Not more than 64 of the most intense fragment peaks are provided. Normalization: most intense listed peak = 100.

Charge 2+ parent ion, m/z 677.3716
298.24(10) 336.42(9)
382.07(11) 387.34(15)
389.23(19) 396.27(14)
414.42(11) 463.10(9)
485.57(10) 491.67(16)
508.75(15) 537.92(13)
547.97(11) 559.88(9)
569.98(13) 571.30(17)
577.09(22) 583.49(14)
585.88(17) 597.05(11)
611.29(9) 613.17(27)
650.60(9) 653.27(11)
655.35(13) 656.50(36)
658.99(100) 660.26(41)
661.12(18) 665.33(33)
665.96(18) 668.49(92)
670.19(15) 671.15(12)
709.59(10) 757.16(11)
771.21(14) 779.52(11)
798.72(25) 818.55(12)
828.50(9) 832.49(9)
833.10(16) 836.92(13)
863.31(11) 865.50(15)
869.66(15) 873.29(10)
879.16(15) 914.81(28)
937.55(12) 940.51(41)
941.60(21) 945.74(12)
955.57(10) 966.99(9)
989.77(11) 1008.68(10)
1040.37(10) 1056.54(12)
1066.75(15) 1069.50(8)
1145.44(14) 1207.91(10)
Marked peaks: 396.27: b5-H2O or y3-NH3, 414.42: b5, 583.49: y5, 668.49: precursor-H2O 2+, 828.50: b10, 869.66: y8, 940.51: y9
Best match: TAAAVAAQSGILDR(+10.01) [confident, 99%]
Chemical formula: C50[13C]6H98N14[15N]4O20
Calculated mass: 1352.7287 Da
Precursor mass error: -0.1 ppm
Intensity explained: 17%
Bond coverage: 4 of 13
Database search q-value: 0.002
Protein match: Sulfide:quinone oxidoreductase, mitochondrial (Sqor, Q9R112)
Position in protein: 345-358
Precursor neutral mass: 1352.729 Da

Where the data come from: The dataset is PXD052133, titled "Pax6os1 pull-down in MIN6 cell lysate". The sample was prepared from Mus musculus. Sample details: strain: MIN6; material: cell lysate; treatment: RNA pull-down; bait: Pax6os1 (heavy) mixed with Slc16a1 3' UTR control (light). The sample was digested using trypsin. Instrument: Orbitrap Fusion, CID. Fragment m/z values are accurate only to about 0.5.